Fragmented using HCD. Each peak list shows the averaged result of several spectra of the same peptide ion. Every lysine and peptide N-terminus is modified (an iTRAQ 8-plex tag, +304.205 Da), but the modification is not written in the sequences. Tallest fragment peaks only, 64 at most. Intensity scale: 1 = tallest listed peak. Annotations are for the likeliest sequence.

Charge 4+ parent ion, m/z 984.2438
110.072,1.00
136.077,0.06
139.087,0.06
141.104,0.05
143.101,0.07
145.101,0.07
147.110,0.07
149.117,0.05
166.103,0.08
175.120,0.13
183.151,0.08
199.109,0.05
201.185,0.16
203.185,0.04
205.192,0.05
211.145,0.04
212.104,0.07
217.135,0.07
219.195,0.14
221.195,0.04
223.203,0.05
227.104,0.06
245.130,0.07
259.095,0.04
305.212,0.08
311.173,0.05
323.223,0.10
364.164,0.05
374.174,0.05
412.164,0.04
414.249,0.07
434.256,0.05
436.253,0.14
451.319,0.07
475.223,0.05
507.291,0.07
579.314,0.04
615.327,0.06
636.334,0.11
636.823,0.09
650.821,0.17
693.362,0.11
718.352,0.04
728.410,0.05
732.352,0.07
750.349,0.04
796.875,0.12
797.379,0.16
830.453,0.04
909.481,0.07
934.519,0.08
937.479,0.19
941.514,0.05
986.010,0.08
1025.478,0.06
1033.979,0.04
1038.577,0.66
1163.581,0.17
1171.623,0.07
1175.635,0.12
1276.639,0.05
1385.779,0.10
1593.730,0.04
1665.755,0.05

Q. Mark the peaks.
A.
| m/z | ion |
|---|---|
| 110.072 | immonium H |
| 136.077 | immonium Y |
| 175.120 | y1 |
| 183.151 | internal PL-CO |
| 199.109 | internal TP |
| 211.145 | internal PL |
| 212.104 | internal NP |
| 217.135 | internal PF-CO |
| 227.104 | internal PE |
| 245.130 | internal PF |
| 305.212 | intact tag |
| 311.173 | internal PNV |
| 364.164 | internal PEH |
| 374.174 | internal FPE |
| 414.249 | y4 |
| 436.253 | b1 |
| 475.223 | internal PFET |
| 507.291 | b2 |
| 579.314 | y11-H2O²⁺ |
| 615.327 | y6 |
| 636.334 | b3 |
| 650.821 | b9²⁺ |
| 693.362 | b4 |
| 728.410 | y7 |
| 732.352 | b10²⁺ |
| 796.875 | b11²⁺ |
| 797.379 | b11²⁺ M+1 |
| 909.481 | a6 |
| 934.519 | y18²⁺ |
| 937.479 | b6 |
| 941.514 | y9 |
| 1033.979 | b15²⁺ |
| 1038.577 | y10 |
| 1163.581 | b8 |
| 1171.623 | y22²⁺ |
| 1175.635 | y11 |
| 1385.779 | y13 |

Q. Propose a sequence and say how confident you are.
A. MAEGPFPEHYEPFETPLGTNPLHPNVISNPAAR (99%)

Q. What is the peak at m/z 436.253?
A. Ion b1 is the peak at m/z 436.253: the first residue (M), charge 1+.

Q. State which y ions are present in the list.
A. y1, y4, y6, y7, y9, y10, y11, y13, y18 and y22.

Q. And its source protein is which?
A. Formate dehydrogenase-O major subunit (fdoG, P32176), residues 842 to 874.

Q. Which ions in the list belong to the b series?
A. b1, b2, b3, b4, b6, b8, b9, b10, b11 and b15.